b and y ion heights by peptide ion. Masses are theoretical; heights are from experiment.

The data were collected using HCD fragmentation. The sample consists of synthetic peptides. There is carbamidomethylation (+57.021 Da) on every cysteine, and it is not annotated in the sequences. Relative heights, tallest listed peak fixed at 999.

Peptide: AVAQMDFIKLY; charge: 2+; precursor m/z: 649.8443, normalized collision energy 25
mz=171.113, I=889, ion=b2
mz=182.081, I=549, ion=y1
mz=242.150, I=340, ion=b3
mz=295.165, I=629, ion=y2
mz=342.210, I=40, ion=y5^2
mz=370.208, I=280, ion=b4
mz=423.260, I=929, ion=y3
mz=465.244, I=30, ion=y7^2
mz=501.249, I=160, ion=b5
mz=502.765, I=130, ion=b9^2
mz=529.273, I=180, ion=y8^2
mz=536.344, I=220, ion=y4
mz=559.307, I=110, ion=b10^2
mz=564.792, I=350, ion=y9^2
mz=614.326, I=50, ion=y10^2
mz=616.276, I=120, ion=b6
mz=683.413, I=220, ion=y5
mz=763.344, I=250, ion=b7
mz=798.440, I=589, ion=y6
mz=876.428, I=679, ion=b8
mz=929.480, I=999, ion=y7
mz=1004.523, I=280, ion=b9
mz=1057.539, I=330, ion=y8
mz=1117.607, I=380, ion=b10
mz=1128.576, I=989, ion=y9
mz=1227.644, I=10, ion=y10

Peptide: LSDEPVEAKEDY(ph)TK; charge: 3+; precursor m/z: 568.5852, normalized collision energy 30
mz=147.113, I=90, ion=y1
mz=201.123, I=170, ion=b2
mz=316.150, I=30, ion=b3
mz=467.700, I=30, ion=y7^2
mz=491.190, I=90, ion=y3
mz=532.221, I=30, ion=y8^2
mz=581.755, I=80, ion=y9^2
mz=606.217, I=20, ion=y4
mz=630.281, I=999, ion=y10^2
mz=694.803, I=70, ion=y11^2
mz=735.260, I=100, ion=y5
mz=752.316, I=260, ion=y12^2
mz=795.832, I=579, ion=y13^2
mz=863.355, I=100, ion=y6
mz=934.392, I=180, ion=y7
mz=1063.434, I=150, ion=y8
mz=1162.503, I=40, ion=y9
mz=1259.556, I=110, ion=y10

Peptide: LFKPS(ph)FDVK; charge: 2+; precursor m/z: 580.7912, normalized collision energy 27
mz=147.113, I=889, ion=y1
mz=246.181, I=999, ion=y2
mz=261.160, I=440, ion=b2
mz=450.715, I=579, ion=y7^2
mz=524.249, I=170, ion=y8^2
mz=772.328, I=549, ion=y6
mz=900.423, I=390, ion=y7
mz=915.401, I=310, ion=b7
mz=1014.470, I=210, ion=b8

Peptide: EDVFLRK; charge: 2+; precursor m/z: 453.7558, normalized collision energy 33
mz=147.113, I=170, ion=y1
mz=245.077, I=300, ion=b2
mz=282.187, I=140, ion=y4^2
mz=303.214, I=170, ion=y2
mz=331.721, I=120, ion=y5^2
mz=344.145, I=40, ion=b3
mz=389.235, I=50, ion=y6^2
mz=416.298, I=460, ion=y3
mz=563.366, I=999, ion=y4
mz=662.435, I=300, ion=y5
mz=760.399, I=50, ion=b6
mz=777.462, I=130, ion=y6

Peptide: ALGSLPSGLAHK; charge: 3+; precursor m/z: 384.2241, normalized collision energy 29
mz=147.113, I=60, ion=y1
mz=185.128, I=180, ion=b2
mz=242.150, I=20, ion=b3
mz=284.172, I=140, ion=y2
mz=329.182, I=40, ion=b4
mz=355.209, I=789, ion=y3
mz=411.745, I=70, ion=y8^2
mz=442.266, I=20, ion=b5
mz=468.293, I=20, ion=y4
mz=483.772, I=60, ion=y10^2
mz=525.314, I=130, ion=y5
mz=540.314, I=10, ion=y11^2
mz=612.346, I=240, ion=y6
mz=709.399, I=999, ion=y7
mz=822.483, I=30, ion=y8

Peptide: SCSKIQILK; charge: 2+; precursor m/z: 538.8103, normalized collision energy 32
mz=147.113, I=699, ion=y1
mz=248.070, I=509, ion=b2
mz=260.197, I=470, ion=y2
mz=335.102, I=100, ion=b3
mz=352.673, I=130, ion=b6^2
mz=371.763, I=10, ion=y6^2
mz=373.281, I=130, ion=y3
mz=409.215, I=90, ion=b7^2
mz=415.279, I=110, ion=y7^2
mz=463.197, I=70, ion=b4
mz=495.294, I=400, ion=y8^2
mz=501.340, I=190, ion=y4
mz=576.281, I=200, ion=b5
mz=614.424, I=340, ion=y5
mz=704.340, I=460, ion=b6
mz=742.519, I=240, ion=y6
mz=817.424, I=599, ion=b7
mz=829.551, I=999, ion=y7
mz=930.508, I=160, ion=b8
mz=989.581, I=20, ion=y8